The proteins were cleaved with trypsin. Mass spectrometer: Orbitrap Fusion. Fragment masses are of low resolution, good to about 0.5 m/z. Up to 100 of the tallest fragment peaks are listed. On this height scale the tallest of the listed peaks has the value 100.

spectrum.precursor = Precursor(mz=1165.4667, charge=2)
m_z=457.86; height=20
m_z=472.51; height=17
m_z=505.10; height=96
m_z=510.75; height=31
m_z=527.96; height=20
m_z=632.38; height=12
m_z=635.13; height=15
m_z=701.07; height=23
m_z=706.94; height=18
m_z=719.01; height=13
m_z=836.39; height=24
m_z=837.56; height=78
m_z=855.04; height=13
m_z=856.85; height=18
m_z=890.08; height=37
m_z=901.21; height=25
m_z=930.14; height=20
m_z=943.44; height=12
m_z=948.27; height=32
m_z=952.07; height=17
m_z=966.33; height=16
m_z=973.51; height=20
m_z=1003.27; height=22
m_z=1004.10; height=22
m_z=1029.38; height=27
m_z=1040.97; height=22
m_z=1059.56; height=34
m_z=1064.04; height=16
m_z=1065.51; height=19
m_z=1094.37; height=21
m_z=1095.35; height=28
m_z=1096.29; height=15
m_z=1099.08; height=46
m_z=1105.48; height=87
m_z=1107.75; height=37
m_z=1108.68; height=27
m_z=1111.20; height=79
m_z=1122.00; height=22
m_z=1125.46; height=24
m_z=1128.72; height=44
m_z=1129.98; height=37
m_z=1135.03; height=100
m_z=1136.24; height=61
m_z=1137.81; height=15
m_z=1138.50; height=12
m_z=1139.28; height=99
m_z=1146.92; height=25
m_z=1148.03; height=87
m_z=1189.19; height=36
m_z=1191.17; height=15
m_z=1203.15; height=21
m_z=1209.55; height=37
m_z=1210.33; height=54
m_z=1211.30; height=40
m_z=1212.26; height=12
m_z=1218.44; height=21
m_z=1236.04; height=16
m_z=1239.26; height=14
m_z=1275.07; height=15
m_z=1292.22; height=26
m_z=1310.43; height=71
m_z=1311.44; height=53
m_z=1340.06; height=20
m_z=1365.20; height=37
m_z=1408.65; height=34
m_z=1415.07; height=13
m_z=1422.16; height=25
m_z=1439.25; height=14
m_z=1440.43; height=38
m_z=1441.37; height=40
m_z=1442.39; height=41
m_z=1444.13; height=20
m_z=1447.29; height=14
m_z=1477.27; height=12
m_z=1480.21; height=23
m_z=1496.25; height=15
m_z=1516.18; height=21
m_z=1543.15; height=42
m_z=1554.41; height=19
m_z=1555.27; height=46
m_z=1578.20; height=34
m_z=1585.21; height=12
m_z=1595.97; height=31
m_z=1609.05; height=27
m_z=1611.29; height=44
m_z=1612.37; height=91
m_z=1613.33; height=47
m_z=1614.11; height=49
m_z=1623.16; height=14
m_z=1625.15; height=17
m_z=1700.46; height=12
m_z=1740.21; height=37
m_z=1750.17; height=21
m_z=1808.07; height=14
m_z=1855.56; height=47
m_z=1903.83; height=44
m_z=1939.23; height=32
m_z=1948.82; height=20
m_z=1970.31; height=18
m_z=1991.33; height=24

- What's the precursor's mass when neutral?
  It comes to 2328.919 Da, via (m/z − 1.00728) × 2.

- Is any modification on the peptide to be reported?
  Negative.

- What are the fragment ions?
  y5	505.10
y8 +TTE	836.39
y10 +EE	1094.37
y11 +D	1209.55
y12 +T	1310.43
y13 +E	1439.25
y14 +D	1554.41
y15 +G	1611.29
y21(2+)	1107.75
b7	719.01
b13	1365.20
b5-H2O	457.86
b7-H2O	701.07
b10-NH3	1003.27
b14-NH3	1477.27
y12 M+1	1311.44

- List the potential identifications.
  DSGTDNEGDETDEETTELSSAK
P(correct): 99%

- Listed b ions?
  b7 and b13.

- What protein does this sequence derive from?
  Membrane insertase YidC/Oxa/ALB C-terminal domain-containing protein (KP509_26G029600, A0A8T2RM07), residues 449 to 470.

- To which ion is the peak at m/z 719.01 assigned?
  The ion b7 gives the peak at m/z 719.01; it corresponds to the first 7 residues (DSGTDNE), charge 1+.

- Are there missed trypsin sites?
  None.